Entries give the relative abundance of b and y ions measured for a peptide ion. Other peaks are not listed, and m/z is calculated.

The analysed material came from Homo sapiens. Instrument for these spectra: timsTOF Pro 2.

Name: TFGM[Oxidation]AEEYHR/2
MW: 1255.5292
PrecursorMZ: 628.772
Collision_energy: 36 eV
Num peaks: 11
306.145 51 b3
312.178 71 y2
453.180 52 b4
475.241 100 y3
524.217 55 b5
604.284 78 y4
733.326 55 y5
782.303 44 b7
804.363 82 y6
951.399 25 y7
1008.420 40 y8

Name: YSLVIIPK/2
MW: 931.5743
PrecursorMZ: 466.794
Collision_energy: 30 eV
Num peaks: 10
244.166 61 y2
357.250 61 y3
364.187 65 b3
463.255 67 b4
470.334 21 y4
569.402 94 y5
576.339 57 b5
682.486 100 y6
689.423 27 b6
769.518 94 y7

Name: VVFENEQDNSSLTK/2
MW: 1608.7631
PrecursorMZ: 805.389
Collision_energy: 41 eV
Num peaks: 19
248.160 77 y2
346.213 93 b3
361.245 98 y3
448.277 47 y4
475.255 58 b4
535.309 69 y5
589.298 53 b5
649.352 73 y6
718.341 63 b6
764.378 56 y7
846.399 23 b7
892.437 100 y8
1021.480 60 y9
1075.469 51 b9
1135.523 53 y10
1162.501 85 b10
1264.565 48 y11
1362.617 41 b12
1411.634 46 y12

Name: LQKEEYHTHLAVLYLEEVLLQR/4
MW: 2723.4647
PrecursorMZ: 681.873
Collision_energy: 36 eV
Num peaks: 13
416.262 43 y3
529.346 42 y4
583.783 49 b9++
640.325 6 b10++
675.844 64 b11++
725.378 74 b12++
757.457 22 y6
781.920 100 b13++
863.452 57 b14++
886.499 34 y7
984.515 66 b16++
999.583 43 y8
1049.036 61 b17++

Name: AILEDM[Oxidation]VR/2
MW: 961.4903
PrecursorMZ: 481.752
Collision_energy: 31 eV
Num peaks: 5
274.187 47 y2
421.223 36 y3
536.250 47 y4
665.292 100 y5
778.376 63 y6

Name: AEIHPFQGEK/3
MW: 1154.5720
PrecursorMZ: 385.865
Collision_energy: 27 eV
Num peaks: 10
314.171 73 b3
333.177 83 y3
421.711 78 y7++
451.230 83 b4
461.235 42 y4
478.253 56 y8++
542.775 72 y9++
608.304 69 y5
705.357 100 y6
842.416 47 y7

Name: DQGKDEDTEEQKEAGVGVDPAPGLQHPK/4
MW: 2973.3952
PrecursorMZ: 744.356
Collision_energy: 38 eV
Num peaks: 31
244.166 65 y2
337.143 35 b6++
340.198 55 y6++
388.724 53 y7++
472.769 100 y9++
509.283 65 y4
509.702 56 b9++
530.283 53 y10++
544.236 34 b5
574.223 45 b10++
622.367 27 y5
673.279 22 b6
679.389 33 y6
766.821 36 b13++
776.441 83 y7
788.306 29 b7
802.340 40 b14++
847.478 37 y8
880.384 39 b16++
908.895 73 b17++
944.531 42 y9
958.429 65 b18++
1015.943 50 b19++
1059.558 24 y10
1099.988 35 b21++
1147.439 29 b10
1151.569 14 y22++
1233.567 12 b24++
1275.497 35 b11
1297.596 44 b25++
1532.635 15 b13

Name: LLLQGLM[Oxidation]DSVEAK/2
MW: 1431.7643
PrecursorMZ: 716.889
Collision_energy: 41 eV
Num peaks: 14
227.175 33 b2
340.259 29 b3
347.193 12 y3
446.261 28 y4
525.340 42 b5
533.293 31 y5
638.424 27 b6
648.320 61 y6
795.355 20 y7
908.439 39 y8
965.461 100 y9
1093.519 11 y10
1206.604 50 y11
1319.688 19 y12